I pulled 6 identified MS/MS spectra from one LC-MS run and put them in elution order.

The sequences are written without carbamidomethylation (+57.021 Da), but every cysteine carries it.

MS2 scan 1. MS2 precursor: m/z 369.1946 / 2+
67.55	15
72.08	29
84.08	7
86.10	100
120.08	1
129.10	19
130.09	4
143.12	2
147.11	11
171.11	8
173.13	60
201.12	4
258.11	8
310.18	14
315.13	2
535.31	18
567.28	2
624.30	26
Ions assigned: y1 = 147.11, y2 = 310.18, y5 = 567.28, y6 = 624.30, b2 = 171.11, y1-H2O = 129.10, y1-NH3 = 130.09, a2 = 143.12, int AAD = 258.11, int GAAD = 315.13, K-NH3 immonium = 84.08, L/I immonium = 86.10
Top candidate: LGAADYK (confidence 0.98)
Modified residues: none | Mass error: -1.2 ppm | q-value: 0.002 | Residues whose order the peaks leave open: A3-D5

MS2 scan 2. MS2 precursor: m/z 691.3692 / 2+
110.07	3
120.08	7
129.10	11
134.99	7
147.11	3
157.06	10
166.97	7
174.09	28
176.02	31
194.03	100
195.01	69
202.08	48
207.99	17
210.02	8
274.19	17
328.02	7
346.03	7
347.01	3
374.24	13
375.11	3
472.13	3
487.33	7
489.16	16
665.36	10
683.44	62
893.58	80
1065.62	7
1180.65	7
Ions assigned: y1 = 147.11, y3 = 374.24, y4 = 487.33, y6 = 683.44, y8 = 893.58, y10 = 1065.62, y11 = 1180.65, b2 = 202.08, b5 = 489.16, y1-H2O = 129.10, b5-NH3 = 472.13, a2 = 174.09, int SDGD = 375.11
Top candidate: NSDGDPLPVIVQK (confidence 0.99)
Modified residues: none | Mass error: -0.8 ppm | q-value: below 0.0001 | Residues whose order the peaks leave open: N1-S2, G4-D5, P6-L7, P8-V9, V11-Q12

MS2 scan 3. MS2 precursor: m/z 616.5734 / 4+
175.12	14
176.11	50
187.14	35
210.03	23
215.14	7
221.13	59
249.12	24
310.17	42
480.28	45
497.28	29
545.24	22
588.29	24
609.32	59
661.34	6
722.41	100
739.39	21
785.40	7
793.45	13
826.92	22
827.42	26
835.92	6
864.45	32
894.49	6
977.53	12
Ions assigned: y2 = 310.17, y4 = 480.28, y5 = 609.32, y6 = 722.41, y7 = 793.45, y8 = 894.49, y12(2+) = 661.34, b2 = 249.12, b14(2+) = 785.40, b15(2+) = 835.92, b15-H2O(2+) = 826.92, b15-NH3(2+) = 827.42, a2 = 221.13, int TL-CO = 187.14, int TL = 215.14
Top candidate: FTLDTSVKIHPESNTALEGLYK (confidence 0.90)
Modified residues: none | Mass error: -2.0 ppm | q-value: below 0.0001 | Residues whose order the peaks leave open: F1-T2, L3-H10, P11-N14, G19-L20, Y21-K22

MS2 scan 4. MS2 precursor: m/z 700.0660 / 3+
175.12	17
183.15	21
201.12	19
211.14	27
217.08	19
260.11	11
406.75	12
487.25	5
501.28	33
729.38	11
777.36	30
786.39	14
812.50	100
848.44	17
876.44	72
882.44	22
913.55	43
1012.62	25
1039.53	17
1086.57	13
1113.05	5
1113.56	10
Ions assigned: y1 = 175.12, y7 = 812.50, y7(2+) = 406.75, y8 = 913.55, y9 = 1012.62, b6 = 777.36, b7 = 876.44, b8(2+) = 487.25, b9 = 1086.57, a7 = 848.44, int PI-CO = 183.15, int VT = 201.12, int PI = 211.14, int ES = 217.08
Top candidate: WRESAFVPIVTPSLVQLR (confidence 0.90)
Modified residues: none | Mass error: +1.3 ppm | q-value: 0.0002 | Residues whose order the peaks leave open: W1-F6, P12-L17

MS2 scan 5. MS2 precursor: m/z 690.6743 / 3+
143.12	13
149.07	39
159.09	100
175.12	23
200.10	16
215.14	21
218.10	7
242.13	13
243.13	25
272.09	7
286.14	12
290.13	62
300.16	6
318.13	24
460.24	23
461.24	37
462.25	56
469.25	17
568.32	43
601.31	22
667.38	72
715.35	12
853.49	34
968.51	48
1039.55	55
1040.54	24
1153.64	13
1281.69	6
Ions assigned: y4 = 469.25, y5 = 568.32, y6 = 667.38, y8 = 853.49, y9 = 968.51, y10 = 1039.55, y12 = 1281.69, b2 = 318.13, a2 = 290.13, int IE-CO = 215.14, int IE = 243.13, int DGI = 286.14, int GIE = 300.16, W immonium = 159.09
Top candidate: WMWDGIELADSVVVNAHK (confidence 0.90)
Modified residues: none | Mass error: -1.4 ppm | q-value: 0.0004 | Residues whose order the peaks leave open: W1-M2, W3-I6, E7-L8, S11-V12, N15-K18

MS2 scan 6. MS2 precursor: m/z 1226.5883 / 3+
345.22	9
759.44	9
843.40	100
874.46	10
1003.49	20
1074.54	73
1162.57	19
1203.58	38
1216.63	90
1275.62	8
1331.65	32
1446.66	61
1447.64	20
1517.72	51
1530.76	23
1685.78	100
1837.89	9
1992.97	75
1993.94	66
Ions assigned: y3 = 345.22, y7 = 759.44, y8 = 874.46, y9 = 1003.49, y10 = 1074.54, y11 = 1203.58, y12 = 1331.65, y13 = 1446.66, y14 = 1517.72, y16 = 1685.78, y16(2+) = 843.40, b17 = 1992.97
Top candidate: EFDQVVLGRPVFFVDEDPAADQEAEDTLAEVAR (confidence 0.90)
Modified residues: none | Mass error: -2.8 ppm | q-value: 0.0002 | Residues whose order the peaks leave open: E1-D17, P18-A19, T27-E30, V31-R33

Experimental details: Sample origin: Pseudomonas putida KT2440. The study asks how loss of the tRNA pseudouridine synthases TruA or RluA changes the proteome of Pseudomonas putida, in relation to an elevated mutation frequency. Wild-type, truA deletion and rluA deletion strains were grown in three independent cultures each to mid-log phase and compared by label-free whole-cell proteomics. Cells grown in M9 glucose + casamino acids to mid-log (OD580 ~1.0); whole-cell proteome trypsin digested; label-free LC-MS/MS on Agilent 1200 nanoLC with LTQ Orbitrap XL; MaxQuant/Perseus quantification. Experimental condition: strain: PaW85 (KT2440 isogenic); material: whole cells; genotype: wild type; medium: M9 glucose + casamino acids; time: mid-log phase. The protease used was trypsin. MS instrument: LTQ Orbitrap XL.